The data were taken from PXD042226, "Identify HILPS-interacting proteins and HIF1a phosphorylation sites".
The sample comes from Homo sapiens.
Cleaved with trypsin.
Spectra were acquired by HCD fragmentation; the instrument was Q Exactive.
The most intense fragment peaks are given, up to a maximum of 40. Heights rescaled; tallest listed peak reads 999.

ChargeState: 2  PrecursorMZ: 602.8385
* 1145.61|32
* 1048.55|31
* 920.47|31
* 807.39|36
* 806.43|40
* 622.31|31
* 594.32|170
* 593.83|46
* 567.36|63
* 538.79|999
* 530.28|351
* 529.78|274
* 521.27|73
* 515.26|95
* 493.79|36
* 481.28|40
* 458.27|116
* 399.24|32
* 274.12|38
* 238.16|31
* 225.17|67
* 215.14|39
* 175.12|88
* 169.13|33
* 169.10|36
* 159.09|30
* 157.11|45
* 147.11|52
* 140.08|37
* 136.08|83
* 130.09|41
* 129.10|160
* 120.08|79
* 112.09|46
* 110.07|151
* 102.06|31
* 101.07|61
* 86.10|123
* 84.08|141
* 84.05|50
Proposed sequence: RIEAIPQIDK plus a sodium ion in place of a proton (+21.982 Da), site not determined
Estimated confidence: low
Observed mass: 1203.662 Da
Peak annotations: [(84.05, "imm E-H2O"), (84.08, "imm K-NH3"), (86.10, "imm L/I"), (101.07, "imm Q"), (102.06, "imm E"), (112.09, "imm R-NH3"), (129.10, "y(1)-H2O+"), (130.09, "y(1)-NH3+"), (147.11, "y(1)+"), (399.24, "b(3)+"), (521.27, "b(9)-NH3++"), (529.78, "b(9)++"), (593.83, "p-H2O++"), (594.32, "p-NH3++"), (622.31, "y(5)+"), (806.43, "y(7)+"), (1048.55, "y(9)+")]